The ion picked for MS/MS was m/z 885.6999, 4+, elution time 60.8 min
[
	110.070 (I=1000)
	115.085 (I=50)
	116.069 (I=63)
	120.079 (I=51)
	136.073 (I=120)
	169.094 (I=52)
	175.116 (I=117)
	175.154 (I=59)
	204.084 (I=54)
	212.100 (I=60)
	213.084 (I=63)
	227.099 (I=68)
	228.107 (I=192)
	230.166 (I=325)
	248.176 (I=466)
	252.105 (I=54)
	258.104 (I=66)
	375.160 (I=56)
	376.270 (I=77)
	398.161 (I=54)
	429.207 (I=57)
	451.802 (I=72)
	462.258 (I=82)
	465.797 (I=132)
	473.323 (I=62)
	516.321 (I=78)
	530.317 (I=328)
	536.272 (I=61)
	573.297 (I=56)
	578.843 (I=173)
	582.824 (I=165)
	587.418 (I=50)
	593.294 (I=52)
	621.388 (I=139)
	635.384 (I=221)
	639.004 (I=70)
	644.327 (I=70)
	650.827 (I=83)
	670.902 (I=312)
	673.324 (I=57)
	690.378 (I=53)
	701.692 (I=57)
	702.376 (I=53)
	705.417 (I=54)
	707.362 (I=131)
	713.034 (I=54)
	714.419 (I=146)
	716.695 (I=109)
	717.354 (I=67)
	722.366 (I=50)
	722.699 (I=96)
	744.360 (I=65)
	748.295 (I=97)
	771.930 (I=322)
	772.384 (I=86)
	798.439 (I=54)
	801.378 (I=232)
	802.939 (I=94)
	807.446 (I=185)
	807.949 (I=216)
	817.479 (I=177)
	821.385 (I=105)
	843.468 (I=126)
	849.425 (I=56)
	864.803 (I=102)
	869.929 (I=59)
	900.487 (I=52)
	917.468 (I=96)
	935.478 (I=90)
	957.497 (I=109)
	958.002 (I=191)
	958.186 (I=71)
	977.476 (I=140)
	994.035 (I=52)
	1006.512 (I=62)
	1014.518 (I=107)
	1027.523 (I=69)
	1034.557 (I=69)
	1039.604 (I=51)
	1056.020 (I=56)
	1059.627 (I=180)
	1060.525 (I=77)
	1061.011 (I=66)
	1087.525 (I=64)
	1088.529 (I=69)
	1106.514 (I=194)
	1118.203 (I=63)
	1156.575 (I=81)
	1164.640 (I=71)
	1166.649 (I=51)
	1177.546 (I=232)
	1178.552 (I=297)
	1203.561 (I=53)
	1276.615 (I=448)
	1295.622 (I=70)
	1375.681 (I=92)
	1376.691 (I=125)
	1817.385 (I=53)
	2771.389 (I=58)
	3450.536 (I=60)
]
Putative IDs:
- (tmt)-K(tmt)LTEEPLASDAANDNHVVAEGVTEESLSR [99%]
Theoretical neutral mass: 3538.8157 Da
Mass error: -12.8 ppm
Intensity explained: 52%
Protein match: Tetratricopeptide repeat protein 39C (Ttc39c, Q8VE09)
Species: Mus musculus
Order taken from the database: L2-E4, A12-D14, G21-V22, T23-E25, S26-S28
Marked peaks:
m/z 110.070: immonium H
m/z 175.116: y1
m/z 230.166: tag ion
m/z 258.104: int DAA
m/z 462.258: y4
m/z 465.797: b4^2
m/z 530.317: b5^2
m/z 578.843: b6^2
m/z 587.418: b1
m/z 635.384: b7^2
m/z 670.902: b8^2
m/z 705.417: b9-18^2
m/z 714.419: b9^2
m/z 722.366: b16^3
m/z 722.699: b16^3 13C
m/z 771.930: b10^2
m/z 798.439: b11-18^2
m/z 807.446: b11^2
m/z 807.949: b11^2 13C
m/z 821.385: y7
m/z 957.497: b14^2
m/z 958.002: b14^2 13C
m/z 977.476: y9
m/z 1014.518: b15^2
m/z 1059.627: b5
m/z 1106.514: y10
m/z 1177.546: y11
m/z 1178.552: y11 13C
m/z 1276.615: y12
m/z 1375.681: y13
m/z 1376.691: y13 13C

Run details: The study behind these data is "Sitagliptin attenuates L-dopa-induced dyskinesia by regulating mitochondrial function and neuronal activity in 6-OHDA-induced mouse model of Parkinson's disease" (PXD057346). This one is from Mus musculus. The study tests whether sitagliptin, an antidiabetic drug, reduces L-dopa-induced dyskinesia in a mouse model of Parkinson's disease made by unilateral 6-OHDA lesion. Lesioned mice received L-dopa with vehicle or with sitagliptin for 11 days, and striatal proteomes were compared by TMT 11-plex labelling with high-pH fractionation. Recorded for this sample: run type: fraction series; material: striatum; mixed conditions: vehicle + L-dopa and sitagliptin + L-dopa; fraction: fraction 05. The protease used was trypsin. How were the spectra acquired? On Orbitrap Exploris 240, using HCD.